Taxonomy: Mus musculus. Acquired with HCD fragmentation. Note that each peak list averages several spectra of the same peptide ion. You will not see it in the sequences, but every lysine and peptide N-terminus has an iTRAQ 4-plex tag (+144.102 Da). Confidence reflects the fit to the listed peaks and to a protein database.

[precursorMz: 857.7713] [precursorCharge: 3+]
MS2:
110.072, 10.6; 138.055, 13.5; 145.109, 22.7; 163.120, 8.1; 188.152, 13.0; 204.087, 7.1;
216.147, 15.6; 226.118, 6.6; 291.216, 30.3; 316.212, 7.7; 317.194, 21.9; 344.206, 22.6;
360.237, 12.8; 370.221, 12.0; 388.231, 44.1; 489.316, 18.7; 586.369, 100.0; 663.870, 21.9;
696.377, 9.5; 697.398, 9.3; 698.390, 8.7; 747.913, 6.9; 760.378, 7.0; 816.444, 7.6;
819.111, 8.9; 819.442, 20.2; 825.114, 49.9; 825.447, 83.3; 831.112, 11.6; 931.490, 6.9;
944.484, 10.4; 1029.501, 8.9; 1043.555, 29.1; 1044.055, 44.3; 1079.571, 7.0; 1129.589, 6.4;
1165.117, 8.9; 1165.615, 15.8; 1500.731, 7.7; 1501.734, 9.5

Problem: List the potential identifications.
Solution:
#1 ATAPQTQHVS(+79.97)PMRQVEPPTK: 0.90
#2 ATAPQT(+79.97)QHVSPMRQVEPPTK: 0.05

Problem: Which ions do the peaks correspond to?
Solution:
ion	m/z
y1	291.216
y3	489.316
y4	586.369
y10 2+	663.870
b1	216.147
b2	317.194
b3	388.231
y5-H2O	697.398
y5-NH3	698.390
y12-H3PO4 2+	747.913
y13-H3PO4 2+	816.444
y17-H3PO4 2+	1043.555
y19-H3PO4 2+	1129.589
b3-H2O	370.221
b6-H2O	696.377
b16-H3PO4 2+	944.484
a1	188.152
a3	360.237
prec-H3PO4 3+	825.114
internal-PQ	226.118
Imm-H	110.072
cleaved tag	145.109
prec-H3PO4 3+ 13C	825.447
y17-H3PO4 2+ 13C	1044.055

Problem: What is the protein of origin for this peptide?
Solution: Elongation factor 1-delta (Eef1d, P57776), residues 124 to 143.

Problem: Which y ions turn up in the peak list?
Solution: y1, y3, y4 and y10.

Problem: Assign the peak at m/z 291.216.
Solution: m/z 291.216 is due to y1, that is, the last residue (K), charge 1+.

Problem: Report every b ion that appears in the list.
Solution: b1, b2 and b3.